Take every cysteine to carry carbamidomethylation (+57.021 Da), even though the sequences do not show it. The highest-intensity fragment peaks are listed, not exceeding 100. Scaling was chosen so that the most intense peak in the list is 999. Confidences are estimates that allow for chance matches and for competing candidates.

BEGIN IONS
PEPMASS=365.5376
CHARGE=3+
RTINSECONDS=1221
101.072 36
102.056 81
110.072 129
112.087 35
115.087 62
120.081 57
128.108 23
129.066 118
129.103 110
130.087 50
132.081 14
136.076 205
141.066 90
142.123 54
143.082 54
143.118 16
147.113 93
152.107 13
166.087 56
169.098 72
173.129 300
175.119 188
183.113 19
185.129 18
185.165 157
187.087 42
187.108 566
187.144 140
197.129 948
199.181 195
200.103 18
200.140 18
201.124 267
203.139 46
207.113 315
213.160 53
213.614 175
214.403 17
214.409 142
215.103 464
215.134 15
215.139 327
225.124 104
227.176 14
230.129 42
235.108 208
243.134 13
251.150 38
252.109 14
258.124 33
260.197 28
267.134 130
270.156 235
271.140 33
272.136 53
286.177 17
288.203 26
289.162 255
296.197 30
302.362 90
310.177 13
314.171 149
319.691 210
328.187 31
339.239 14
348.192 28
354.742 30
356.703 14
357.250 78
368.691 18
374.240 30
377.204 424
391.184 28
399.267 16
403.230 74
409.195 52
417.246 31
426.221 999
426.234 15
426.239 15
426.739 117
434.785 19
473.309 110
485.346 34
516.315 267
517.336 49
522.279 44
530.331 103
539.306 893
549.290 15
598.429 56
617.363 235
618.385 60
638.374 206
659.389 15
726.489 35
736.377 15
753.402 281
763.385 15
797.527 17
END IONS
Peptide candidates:
  ELVDVIHNR - 99%
Modifications: none
Molecular formula: C47H79N15O15
Precursor mass error: +2.7 ppm
Intensity explained: 53%
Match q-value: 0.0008
Peak labels:
- a1, 102.056
- imm H, 110.072
- imm R-NH3, 112.087
- y1, 175.119
- internal LV-CO, 185.165
- internal VD-CO, 187.108
- internal LV, 213.160
- y3 2+, 213.614
- internal VD, 215.103
- a2, 215.139
- b2-H2O, 225.124
- b2, 243.134
- internal IH, 251.150
- internal HN, 252.109
- y4 2+, 270.156
- y2-NH3, 272.136
- y2, 289.162
- internal VDV, 314.171
- y5 2+, 319.691
- internal LVD, 328.187
- y6-NH3 2+, 368.691
- y6 2+, 377.204
- y3-NH3, 409.195
- y3, 426.221
- y7 2+, 426.739
- y4-NH3, 522.279
- y4, 539.306
- y5, 638.374
- y6-NH3, 736.377
- y6, 753.402

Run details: The biological material was derived from Legionella pneumophila. Proteins were proteolysed with trypsin. Instrument and fragmentation method: Q Exactive, HCD.